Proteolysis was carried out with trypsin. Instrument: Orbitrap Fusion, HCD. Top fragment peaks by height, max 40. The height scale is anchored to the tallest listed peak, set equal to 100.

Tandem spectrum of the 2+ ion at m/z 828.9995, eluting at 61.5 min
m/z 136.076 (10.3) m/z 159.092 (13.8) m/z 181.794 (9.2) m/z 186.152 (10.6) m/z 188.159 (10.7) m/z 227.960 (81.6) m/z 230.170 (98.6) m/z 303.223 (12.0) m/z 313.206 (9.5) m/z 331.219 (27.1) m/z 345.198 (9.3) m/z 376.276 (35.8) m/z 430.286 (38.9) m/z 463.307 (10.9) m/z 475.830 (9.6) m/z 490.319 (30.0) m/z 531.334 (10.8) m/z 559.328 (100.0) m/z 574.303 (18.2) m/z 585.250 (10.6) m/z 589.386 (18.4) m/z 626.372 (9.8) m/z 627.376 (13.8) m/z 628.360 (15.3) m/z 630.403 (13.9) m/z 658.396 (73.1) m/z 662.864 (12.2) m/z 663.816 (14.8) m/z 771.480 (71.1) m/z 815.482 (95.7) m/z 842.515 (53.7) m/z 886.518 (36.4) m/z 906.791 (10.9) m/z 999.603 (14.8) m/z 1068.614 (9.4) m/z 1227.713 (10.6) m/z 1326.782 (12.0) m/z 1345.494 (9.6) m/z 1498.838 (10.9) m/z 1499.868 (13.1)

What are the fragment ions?
mz,ion
230.170,cleaved tag
303.223,a1
331.219,b1
376.276,y1
430.286,b2
490.319,y2
531.334,a3
559.328,b3
589.386,y3
630.403,a4
658.396,b4
771.480,b5
815.482,y5
842.515,b6
886.518,y6
999.603,y7
1068.614,b8
1227.713,y9
1326.782,y10

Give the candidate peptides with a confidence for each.
(tmt)-TVEVLAPEVNK(tmt)
ID confidence: 99%

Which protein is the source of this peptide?
Cytoplasmic FMR1-interacting protein (Cyfip, Q9VF87), residues 111 to 121 (not unique: other genes encoding it, 1).